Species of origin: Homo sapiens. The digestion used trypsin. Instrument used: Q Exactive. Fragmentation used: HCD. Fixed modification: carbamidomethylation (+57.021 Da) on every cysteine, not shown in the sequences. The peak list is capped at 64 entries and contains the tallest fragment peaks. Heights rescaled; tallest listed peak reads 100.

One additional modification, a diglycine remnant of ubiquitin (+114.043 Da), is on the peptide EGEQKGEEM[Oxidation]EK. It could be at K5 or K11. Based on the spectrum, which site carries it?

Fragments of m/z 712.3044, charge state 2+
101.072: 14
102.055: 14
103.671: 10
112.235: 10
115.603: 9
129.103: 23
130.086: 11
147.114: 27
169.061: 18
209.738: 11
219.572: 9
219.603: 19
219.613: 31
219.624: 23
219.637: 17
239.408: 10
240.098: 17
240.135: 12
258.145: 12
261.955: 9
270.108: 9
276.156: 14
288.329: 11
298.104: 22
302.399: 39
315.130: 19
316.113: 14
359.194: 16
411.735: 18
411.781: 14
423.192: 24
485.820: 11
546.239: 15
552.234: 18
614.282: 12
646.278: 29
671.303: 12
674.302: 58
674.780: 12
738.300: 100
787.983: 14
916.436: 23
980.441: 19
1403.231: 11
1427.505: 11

K5 is the modified position, so the peptide reads EGEQK[GG]GEEM[Oxidation]EK. Judged by y1 at 147.114, y3 at 423.192 and y6 at 738.300, the fit is to K5 and not to K11.

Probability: 0.99
Marked peaks: [(738.30, "y6"), (674.30, "y6-CH4SO"), (147.11, "y1"), (423.19, "y3"), (916.44, "y7-CH4SO"), (129.10, "y1-H2O"), (298.10, "b3-H2O"), (315.13, "int(GEQ)"), (980.44, "y7"), (169.06, "b2-H2O"), (552.23, "y4"), (359.19, "y3-CH4SO"), (546.24, "y8-NH3^2"), (102.06, "a1"), (276.16, "y2"), (316.11, "b3"), (101.07, "Imm-Q"), (258.15, "y2-H2O"), (130.09, "y1-NH3")]